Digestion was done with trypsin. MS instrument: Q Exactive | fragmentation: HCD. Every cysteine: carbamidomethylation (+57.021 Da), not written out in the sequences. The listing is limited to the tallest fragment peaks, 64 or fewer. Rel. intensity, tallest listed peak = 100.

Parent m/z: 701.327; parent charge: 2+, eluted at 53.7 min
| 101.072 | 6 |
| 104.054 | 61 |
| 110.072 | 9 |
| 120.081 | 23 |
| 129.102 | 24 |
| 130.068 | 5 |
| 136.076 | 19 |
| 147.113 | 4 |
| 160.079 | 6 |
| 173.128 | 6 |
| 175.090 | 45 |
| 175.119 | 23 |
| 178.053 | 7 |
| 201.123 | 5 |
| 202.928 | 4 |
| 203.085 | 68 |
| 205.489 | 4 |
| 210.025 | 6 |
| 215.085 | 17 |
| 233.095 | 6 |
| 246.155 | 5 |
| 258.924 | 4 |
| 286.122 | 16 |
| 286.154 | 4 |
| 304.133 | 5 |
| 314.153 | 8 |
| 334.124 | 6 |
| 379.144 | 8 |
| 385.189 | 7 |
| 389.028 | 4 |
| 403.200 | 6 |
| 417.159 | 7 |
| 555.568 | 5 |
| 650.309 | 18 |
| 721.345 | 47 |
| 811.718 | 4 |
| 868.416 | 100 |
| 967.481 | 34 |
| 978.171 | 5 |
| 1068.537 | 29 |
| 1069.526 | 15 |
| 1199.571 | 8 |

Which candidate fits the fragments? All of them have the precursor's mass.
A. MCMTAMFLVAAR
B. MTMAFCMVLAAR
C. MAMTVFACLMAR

C
Series b and y, matched ions: 2 for A, 4 for B and 10 for C.

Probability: 99%
Ion assignments: y1 = 175.119, y2 = 246.155, y5 = 650.309, y6 = 721.345, y7 = 868.416, y8 = 967.481, y9 = 1068.537, y10 = 1199.571, b2 = 203.085, b3 = 334.124, b4-H2O = 417.159, a2 = 175.090, int. TV-CO = 173.128, int. TV = 201.123, int. MT-H2O = 215.085, int. MT = 233.095, int. AMT-H2O = 286.122, int. AMT = 304.133, int. FAC = 379.144, int. AMTV = 403.200, M immonium = 104.054, F immonium = 120.081